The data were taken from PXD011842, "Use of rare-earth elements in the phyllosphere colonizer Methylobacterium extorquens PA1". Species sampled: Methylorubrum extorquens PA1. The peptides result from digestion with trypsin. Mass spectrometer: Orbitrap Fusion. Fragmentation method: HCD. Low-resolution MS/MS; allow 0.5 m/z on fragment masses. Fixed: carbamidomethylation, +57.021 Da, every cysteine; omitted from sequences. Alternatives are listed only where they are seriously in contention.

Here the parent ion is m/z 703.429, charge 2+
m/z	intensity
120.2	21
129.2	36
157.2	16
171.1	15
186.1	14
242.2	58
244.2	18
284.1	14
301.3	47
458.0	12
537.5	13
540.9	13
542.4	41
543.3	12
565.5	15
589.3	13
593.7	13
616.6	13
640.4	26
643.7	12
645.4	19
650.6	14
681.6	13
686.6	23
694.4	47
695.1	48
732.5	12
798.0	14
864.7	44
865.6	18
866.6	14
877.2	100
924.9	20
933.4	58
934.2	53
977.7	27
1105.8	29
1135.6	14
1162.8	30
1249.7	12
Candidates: {"RPIGILVDLQGPK": "99%"}
Modifications: none | Calculated mass: 1404.8453 Da | Explained intensity: 43% | Bonds covered: 7 of 12 | Order not fixed by the main ion series: P2-I5, V7-D8, P12-K13
Ion assignments:
244.2 → y(2)
301.3 → y(3)
542.4 → y(5)
1249.7 → y(12)
537.5 → b(5)
650.6 → b(6)
864.7 → b(8)
977.7 → b(9)
1105.8 → b(10)
1162.8 → b(11)
640.4 → y(6)-NH3
616.6 → y(12)-H2O^2
732.5 → b(7)-NH3
129.2 → a(1)
694.4 → precursor-H2O^2
543.3 → y(5) isotope
865.6 → b(8) isotope